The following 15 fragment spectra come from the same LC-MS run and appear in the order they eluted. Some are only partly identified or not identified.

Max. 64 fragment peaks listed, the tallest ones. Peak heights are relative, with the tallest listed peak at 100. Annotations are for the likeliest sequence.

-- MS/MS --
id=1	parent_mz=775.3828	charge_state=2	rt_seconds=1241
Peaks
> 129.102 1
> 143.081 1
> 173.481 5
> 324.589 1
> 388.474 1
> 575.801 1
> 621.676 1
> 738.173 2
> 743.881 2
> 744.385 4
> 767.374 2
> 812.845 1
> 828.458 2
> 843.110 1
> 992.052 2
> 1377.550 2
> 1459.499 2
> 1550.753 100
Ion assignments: no ion series assigned
Best candidate: not identified

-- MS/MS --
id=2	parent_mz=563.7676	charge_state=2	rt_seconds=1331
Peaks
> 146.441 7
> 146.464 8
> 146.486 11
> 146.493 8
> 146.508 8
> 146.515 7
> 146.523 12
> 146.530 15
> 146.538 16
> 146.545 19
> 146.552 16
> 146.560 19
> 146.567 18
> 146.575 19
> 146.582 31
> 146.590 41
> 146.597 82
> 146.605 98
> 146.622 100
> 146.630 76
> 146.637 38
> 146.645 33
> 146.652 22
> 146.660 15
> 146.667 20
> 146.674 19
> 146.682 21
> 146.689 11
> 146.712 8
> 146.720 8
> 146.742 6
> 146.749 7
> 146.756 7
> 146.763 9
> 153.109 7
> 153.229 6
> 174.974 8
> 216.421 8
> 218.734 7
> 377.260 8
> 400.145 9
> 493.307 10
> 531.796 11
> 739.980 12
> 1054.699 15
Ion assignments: no ion series assigned
Best candidate: no reliable match

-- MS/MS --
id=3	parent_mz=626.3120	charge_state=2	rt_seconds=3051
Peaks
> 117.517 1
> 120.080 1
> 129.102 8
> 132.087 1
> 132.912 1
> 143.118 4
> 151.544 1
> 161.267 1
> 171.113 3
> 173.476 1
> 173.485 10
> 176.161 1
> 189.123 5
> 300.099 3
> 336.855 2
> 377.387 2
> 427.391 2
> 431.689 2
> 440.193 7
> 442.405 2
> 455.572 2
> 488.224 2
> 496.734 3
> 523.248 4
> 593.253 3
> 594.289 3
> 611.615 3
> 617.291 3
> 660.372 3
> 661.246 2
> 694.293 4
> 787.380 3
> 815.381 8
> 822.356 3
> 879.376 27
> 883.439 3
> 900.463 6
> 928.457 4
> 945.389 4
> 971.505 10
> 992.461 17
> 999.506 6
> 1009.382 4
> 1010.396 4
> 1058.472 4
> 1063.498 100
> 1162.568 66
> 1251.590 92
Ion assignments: no ion series assigned
Best candidate: no confident match

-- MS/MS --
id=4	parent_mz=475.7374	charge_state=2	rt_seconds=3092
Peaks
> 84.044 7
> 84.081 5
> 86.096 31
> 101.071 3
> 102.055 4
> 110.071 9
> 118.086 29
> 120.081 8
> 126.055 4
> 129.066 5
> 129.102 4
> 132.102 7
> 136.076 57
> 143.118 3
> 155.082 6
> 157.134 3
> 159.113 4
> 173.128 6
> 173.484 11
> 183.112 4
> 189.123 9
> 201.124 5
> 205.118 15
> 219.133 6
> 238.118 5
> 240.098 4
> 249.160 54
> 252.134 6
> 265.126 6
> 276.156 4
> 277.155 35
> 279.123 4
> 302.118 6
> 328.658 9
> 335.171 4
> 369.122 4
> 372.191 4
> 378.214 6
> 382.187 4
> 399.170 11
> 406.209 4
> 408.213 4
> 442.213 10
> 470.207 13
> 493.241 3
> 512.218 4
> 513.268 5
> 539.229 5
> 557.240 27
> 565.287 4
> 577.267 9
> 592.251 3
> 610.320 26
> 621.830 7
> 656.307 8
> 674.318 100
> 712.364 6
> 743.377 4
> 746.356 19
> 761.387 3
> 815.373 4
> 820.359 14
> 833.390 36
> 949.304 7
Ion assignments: no ion series assigned
Best candidate: not identified

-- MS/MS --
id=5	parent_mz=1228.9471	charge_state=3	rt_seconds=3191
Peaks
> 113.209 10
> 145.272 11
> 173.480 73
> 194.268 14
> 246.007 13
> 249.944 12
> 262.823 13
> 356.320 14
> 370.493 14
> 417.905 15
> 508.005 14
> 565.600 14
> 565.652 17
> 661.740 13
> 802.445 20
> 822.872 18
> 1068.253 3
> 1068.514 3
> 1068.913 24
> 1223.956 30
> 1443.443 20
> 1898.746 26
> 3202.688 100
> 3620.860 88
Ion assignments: no ion series assigned
Best candidate: not identified

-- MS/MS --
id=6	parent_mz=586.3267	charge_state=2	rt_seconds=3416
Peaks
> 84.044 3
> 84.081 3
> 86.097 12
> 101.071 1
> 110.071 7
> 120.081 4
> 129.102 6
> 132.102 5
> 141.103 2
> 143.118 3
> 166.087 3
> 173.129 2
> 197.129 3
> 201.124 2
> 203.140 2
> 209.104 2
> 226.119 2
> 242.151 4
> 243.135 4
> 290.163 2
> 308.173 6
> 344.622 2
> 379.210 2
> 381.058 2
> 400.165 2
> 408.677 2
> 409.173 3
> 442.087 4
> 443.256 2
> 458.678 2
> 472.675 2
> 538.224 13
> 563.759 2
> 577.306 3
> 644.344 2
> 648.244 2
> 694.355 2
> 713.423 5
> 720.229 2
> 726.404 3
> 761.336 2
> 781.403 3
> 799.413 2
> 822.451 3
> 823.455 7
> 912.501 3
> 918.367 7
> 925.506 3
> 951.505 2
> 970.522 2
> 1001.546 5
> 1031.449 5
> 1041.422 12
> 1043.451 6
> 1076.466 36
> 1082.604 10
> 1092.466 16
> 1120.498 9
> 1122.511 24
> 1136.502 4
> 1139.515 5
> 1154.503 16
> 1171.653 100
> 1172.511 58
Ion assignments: y2 +LA 203.140, y9 1001.546, b3 +AVH 308.173, b4 +A 379.210, b7 +SLD 694.355, b8 +K 822.451, b10 +FL 1082.604, b9-H2O 951.505, a2 143.118, parent 1171.653, imm(K-NH3) 84.081, imm(L/I) 86.097, imm(H) 110.071, imm(F) 120.081
Best candidate: AVHASLDKFLA (0.90)
Precursor error: -0.7 ppm | Explained intensity: 34%

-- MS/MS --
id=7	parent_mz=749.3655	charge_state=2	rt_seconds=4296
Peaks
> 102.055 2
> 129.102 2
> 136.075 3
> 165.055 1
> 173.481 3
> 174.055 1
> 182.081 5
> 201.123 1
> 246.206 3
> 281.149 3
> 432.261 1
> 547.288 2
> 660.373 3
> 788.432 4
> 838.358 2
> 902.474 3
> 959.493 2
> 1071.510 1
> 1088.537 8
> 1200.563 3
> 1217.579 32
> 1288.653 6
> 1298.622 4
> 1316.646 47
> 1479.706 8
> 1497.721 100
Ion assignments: no ion series assigned
Best candidate: none found

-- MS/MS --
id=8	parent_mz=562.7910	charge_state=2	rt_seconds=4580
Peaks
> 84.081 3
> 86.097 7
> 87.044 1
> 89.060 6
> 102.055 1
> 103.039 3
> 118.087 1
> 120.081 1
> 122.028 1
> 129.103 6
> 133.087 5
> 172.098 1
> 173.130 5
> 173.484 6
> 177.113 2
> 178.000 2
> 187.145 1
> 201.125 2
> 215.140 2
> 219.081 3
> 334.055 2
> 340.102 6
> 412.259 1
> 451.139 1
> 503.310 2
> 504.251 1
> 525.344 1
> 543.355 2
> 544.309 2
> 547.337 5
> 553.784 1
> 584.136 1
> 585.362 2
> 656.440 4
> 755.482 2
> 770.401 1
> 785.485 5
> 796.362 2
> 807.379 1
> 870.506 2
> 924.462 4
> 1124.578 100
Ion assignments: no ion series assigned
Best candidate: not identified

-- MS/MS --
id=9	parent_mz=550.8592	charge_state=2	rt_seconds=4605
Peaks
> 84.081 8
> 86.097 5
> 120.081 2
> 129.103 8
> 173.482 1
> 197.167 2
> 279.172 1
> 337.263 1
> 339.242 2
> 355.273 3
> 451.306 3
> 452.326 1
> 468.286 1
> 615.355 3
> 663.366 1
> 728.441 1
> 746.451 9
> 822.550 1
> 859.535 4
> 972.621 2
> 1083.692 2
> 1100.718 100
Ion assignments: y2 +FL 279.172, y6 746.451, y7 +I 859.535, y8 +L 972.621, b3 +KLI 355.273, b4 +P 452.326, b7 +KIE 822.550, y6-H2O 728.441, b3-H2O 337.263, parent 1100.718, imm(K-NH3) 84.081, imm(L/I) 86.097, imm(F) 120.081
Best candidate: KLIPKIEFL (0.98)
Precursor error: +3.0 ppm | Explained intensity: 85%

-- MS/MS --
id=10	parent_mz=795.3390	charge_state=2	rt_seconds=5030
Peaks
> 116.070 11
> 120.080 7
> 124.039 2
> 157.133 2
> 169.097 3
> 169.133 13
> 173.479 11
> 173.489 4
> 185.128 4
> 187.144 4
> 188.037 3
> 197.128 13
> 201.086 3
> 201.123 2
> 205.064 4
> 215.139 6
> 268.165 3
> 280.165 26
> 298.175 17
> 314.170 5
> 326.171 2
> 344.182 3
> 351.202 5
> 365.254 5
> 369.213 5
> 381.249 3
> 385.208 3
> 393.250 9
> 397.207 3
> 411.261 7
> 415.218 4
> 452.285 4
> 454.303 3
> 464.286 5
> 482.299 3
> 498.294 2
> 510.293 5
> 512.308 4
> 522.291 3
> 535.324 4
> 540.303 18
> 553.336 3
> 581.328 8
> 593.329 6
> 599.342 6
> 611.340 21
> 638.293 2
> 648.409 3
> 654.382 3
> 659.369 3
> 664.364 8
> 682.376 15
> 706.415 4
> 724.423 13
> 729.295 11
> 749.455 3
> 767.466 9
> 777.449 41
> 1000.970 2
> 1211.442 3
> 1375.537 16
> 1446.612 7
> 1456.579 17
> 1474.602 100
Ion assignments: no ion series assigned
Best candidate: unknown

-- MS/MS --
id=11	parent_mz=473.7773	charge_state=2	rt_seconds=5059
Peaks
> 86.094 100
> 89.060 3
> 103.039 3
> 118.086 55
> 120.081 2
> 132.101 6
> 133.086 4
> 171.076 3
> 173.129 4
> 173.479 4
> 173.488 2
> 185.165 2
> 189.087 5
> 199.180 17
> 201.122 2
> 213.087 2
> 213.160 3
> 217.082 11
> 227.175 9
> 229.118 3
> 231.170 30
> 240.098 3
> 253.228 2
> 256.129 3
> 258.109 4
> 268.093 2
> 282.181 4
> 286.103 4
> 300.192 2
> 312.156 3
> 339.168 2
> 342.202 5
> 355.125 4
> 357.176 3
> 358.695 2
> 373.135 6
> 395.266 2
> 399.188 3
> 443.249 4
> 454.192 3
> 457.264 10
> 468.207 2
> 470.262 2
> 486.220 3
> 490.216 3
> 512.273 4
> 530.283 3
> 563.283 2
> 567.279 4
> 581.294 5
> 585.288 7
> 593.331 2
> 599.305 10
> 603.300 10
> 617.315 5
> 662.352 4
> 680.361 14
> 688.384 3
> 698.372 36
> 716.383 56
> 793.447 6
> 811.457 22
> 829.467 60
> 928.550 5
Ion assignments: y1 +V 118.086, y2 +L 231.170, b2 +LL 227.175, b3 +D 342.202, b4 +T 443.249, b5 +S 530.283, b6 +S 617.315, b7 +V 716.383, b8 +L 829.467, y2-H2O 213.160, b5-H2O 512.273, b6-H2O 599.305, b7-H2O 698.372, b8-H2O 811.457, a2 199.180, a7 688.384, int TS-H2O 171.076, int TS 189.087, int LD-CO 201.122, int DT 217.082, int LD 229.118, int SVL-H2O 282.181, int SVL 300.192, imm(L/I) 86.094
Best candidate: LLDTSSVLV (0.95)
Precursor error: +1.9 ppm | Explained intensity: 74%

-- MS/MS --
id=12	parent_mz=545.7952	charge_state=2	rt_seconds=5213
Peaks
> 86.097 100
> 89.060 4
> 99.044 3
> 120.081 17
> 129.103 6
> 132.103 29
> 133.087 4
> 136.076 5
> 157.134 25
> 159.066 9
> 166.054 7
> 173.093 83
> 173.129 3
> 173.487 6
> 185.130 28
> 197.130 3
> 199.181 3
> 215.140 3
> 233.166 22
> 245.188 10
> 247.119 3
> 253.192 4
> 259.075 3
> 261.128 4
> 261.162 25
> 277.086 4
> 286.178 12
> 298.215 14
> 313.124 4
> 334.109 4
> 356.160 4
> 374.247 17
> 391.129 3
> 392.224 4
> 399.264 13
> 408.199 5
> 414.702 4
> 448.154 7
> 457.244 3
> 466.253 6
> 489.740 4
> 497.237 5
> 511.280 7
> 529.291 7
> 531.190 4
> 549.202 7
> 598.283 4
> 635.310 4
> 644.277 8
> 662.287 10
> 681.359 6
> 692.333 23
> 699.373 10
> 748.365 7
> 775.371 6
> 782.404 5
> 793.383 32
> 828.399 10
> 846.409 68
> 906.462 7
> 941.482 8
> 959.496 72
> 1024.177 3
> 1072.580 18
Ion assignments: y1 +L 132.103, y2 +L 245.188, y3 +M[+15.9949] 392.224, y6 +GGE 635.310, y7 +G 692.333, y8 +T 793.383, y9 +L 906.462, b2 +AL 185.130, b3 +L 298.215, b4 +T 399.264, b8 699.373, b9 +M[+15.9949] 846.409, b10 +L 959.496, y8-H2O 775.371, b8-H2O 681.359, b9-H2O 828.399, b10-H2O 941.482, a2 157.134, int LT-H2O 197.130, int LT 215.140, int EM[+15.9949]-H2O 259.075, int M[+15.9949]L 261.128, int EM[+15.9949] 277.086, int GEM[+15.9949] 334.109, int GGEM[+15.9949] 391.129, imm(L/I) 86.097
Best candidate: ALLTGGGEM[+15.9949]LL (0.98)
Precursor error: +1.7 ppm | Explained intensity: 58%

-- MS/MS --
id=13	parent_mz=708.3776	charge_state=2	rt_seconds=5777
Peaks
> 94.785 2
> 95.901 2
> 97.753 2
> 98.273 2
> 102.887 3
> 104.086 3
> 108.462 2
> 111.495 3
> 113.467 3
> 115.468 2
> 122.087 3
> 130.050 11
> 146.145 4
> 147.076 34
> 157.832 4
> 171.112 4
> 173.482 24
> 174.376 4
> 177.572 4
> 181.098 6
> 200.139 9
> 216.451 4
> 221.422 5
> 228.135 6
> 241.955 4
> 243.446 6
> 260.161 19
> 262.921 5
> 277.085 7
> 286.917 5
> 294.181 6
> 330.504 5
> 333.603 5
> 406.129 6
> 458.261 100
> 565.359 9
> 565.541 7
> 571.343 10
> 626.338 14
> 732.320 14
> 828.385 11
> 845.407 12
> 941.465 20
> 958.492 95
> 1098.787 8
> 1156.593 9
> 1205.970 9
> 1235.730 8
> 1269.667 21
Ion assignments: y1 +Q 147.076, y2 +L 260.161, y4 +PT 458.261, y5 +L 571.343, b2 +NL 228.135, b6 732.320, b7 +L 845.407, b8 +L 958.492, b10 +PT 1156.593, b11 +L 1269.667, y1-NH3 130.050, b7-NH3 828.385, b8-NH3 941.465, a2 200.139, int M[+15.9949]E 277.085, int M[+15.9949]EE 406.129
Best candidate: NLVM[+15.9949]EELLPTLQ (0.98)
Precursor error: +2.0 ppm | Explained intensity: 69%

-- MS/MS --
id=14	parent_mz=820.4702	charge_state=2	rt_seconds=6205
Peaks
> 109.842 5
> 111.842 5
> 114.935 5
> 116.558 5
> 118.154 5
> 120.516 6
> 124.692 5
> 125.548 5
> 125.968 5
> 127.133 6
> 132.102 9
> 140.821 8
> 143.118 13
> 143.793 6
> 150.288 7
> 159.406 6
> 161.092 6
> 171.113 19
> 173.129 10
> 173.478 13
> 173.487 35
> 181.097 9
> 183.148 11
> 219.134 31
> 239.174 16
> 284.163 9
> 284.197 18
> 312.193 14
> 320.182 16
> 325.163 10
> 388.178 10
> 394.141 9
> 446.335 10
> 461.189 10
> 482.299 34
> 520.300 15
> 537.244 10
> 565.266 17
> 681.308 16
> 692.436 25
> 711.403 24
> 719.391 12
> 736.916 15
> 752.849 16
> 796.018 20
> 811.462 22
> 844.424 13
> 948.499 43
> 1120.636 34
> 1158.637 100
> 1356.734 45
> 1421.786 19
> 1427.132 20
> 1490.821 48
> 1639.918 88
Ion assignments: no ion series assigned
Best candidate: unassigned

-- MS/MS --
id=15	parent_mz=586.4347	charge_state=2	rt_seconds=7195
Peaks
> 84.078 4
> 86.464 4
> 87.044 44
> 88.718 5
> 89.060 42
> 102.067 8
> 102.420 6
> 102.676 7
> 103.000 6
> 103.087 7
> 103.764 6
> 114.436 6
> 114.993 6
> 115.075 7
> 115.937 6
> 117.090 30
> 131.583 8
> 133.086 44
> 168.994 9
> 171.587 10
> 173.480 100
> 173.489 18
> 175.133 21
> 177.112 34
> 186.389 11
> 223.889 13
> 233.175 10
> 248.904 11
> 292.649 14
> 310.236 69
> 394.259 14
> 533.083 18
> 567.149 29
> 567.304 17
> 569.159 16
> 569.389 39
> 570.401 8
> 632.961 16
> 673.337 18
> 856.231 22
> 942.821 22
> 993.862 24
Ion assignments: no ion series assigned
Best candidate: not identified

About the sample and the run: The origin of the sample is Homo sapiens. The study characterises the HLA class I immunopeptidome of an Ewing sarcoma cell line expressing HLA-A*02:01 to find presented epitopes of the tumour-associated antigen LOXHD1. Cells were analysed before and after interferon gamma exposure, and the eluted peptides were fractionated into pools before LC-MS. Sample details: run type: fraction series; strain: SK-N-MC expressing HLA-A*02:01; material: cells; health: Ewing sarcoma; treatment: untreated; extract: HLA class I peptides (bb7.2 immunoprecipitation); fraction: 3. These are peptides measured without any protease digest. Tandem mass spectra were obtained on Orbitrap Fusion.